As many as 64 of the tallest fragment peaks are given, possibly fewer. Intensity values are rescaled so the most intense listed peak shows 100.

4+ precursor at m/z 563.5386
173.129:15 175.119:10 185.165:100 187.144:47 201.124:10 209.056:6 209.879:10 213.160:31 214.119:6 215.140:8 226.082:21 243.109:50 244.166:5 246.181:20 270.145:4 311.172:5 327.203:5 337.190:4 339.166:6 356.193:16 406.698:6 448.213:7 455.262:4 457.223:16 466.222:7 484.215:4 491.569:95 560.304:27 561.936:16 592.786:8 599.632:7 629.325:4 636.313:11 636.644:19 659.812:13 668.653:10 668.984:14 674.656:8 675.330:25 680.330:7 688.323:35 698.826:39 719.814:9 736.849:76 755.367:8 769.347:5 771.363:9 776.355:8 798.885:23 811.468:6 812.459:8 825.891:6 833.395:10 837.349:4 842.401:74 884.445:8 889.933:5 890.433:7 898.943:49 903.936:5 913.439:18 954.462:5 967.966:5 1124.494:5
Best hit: LVNQLSSLPDRN(deam)THN(deam)GQEVK (probable, 95%)
Mods: deamidation on N12 and deamidation on N15
Elemental formula: C94H155N29O35
Precursor error: +0.6 ppm
Cleavages seen: 13 of 19
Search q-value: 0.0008
Taxon: Synechocystis sp.
Interpreted peaks: [(246.181, "y2"), (560.304, "y5"), (675.330, "y6"), (406.698, "y7²⁺"), (913.439, "y8"), (457.223, "y8²⁺"), (592.786, "y10²⁺"), (698.826, "y12²⁺"), (466.222, "y12³⁺"), (755.367, "y13²⁺"), (798.885, "y14²⁺"), (842.401, "y15²⁺"), (561.936, "y15³⁺"), (898.943, "y16²⁺"), (599.632, "y16³⁺"), (680.330, "y18³⁺"), (213.160, "b2"), (327.203, "b3"), (455.262, "b4"), (448.213, "y8-H2O²⁺"), (833.395, "y15-H2O²⁺"), (889.933, "y16-H2O²⁺"), (890.433, "y16-NH3²⁺"), (954.462, "y17-NH3²⁺"), (185.165, "a2"), (173.129, "int. LS-CO"), (201.124, "int. LS"), (214.119, "int. VN"), (243.109, "int. NQ"), (356.193, "int. NQL"), (484.215, "int. PDRN(deam)")]

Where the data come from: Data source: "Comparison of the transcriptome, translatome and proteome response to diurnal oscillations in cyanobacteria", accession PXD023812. Taxon: Synechocystis sp. PCC 6803 substr. GT-I. Sample conditions: strain: PCC 6803 substrain GT-I; material: cells; medium: BG-11; setting: turbidostat photobioreactor, artificial day-night light regime, 7% CO2. Peptides were generated by digestion with trypsin. How were the spectra acquired? On Q Exactive HF, using HCD.